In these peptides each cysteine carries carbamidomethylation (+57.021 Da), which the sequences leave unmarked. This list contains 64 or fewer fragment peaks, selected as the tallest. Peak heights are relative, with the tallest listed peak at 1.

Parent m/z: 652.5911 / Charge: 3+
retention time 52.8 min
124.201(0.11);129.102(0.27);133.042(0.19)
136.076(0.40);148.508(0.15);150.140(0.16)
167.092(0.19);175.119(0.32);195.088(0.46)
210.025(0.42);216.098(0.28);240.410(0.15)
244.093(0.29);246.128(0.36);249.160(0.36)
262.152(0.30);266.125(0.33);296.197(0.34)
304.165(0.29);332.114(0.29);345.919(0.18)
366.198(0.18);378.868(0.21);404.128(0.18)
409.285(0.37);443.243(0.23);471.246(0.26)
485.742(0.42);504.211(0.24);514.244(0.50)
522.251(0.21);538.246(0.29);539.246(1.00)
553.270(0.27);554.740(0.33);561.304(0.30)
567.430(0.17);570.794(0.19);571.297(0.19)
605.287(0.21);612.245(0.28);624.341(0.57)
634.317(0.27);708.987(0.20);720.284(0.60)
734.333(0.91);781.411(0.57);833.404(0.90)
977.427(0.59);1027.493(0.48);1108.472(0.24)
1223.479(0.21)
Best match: NECISEDMGDEDKEER (prob. 99%)
Modifications: only the fixed ones
Molecular formula: C74H118N22O36S2
Calculated mass: 1954.7521 Da
Backbone bonds with an ion: 9 of 15
Taxon: Homo sapiens
Residues the ladder does not order: N1-E2, S5-E6, G9-D12, K13-E14
What each peak is:
124.201(0.11) = ?;129.102(0.27) = ?;133.042(0.19) = ?
136.076(0.40) = ?;148.508(0.15) = ?;150.140(0.16) = ?
167.092(0.19) = ?;175.119(0.32) = y1;195.088(0.46) = ?
210.025(0.42) = ?;216.098(0.28) = a2;240.410(0.15) = ?
244.093(0.29) = b2;246.128(0.36) = ?;249.160(0.36) = ?
262.152(0.30) = ?;266.125(0.33) = ?;296.197(0.34) = ?
304.165(0.29) = y2;332.114(0.29) = int(SED);345.919(0.18) = ?
366.198(0.18) = ?;378.868(0.21) = ?;404.128(0.18) = b3
409.285(0.37) = ?;443.243(0.23) = ?;471.246(0.26) = ?
485.742(0.42) = ?;504.211(0.24) = ?;514.244(0.50) = ?
522.251(0.21) = ?;538.246(0.29) = ?;539.246(1.00) = ?
553.270(0.27) = ?;554.740(0.33) = y9^2;561.304(0.30) = y4
567.430(0.17) = ?;570.794(0.19) = ?;571.297(0.19) = ?
605.287(0.21) = ?;612.245(0.28) = y10^2;624.341(0.57) = ?
634.317(0.27) = ?;708.987(0.20) = ?;720.284(0.60) = y12^2
734.333(0.91) = ?;781.411(0.57) = ?;833.404(0.90) = ?
977.427(0.59) = y8;1027.493(0.48) = ?;1108.472(0.24) = y9
1223.479(0.21) = y10

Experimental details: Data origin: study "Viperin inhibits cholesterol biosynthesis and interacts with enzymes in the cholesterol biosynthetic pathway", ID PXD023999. Taxon: Homo sapiens. Sample conditions: strain: HEK293T; material: cells; genotype: 3x-FLAG-viperin overexpression; treatment: anti-FLAG pull-down; extract: anti-FLAG immunoprecipitation. For digestion, trypsin was used. Recorded with HCD fragmentation (instrument: Orbitrap Fusion).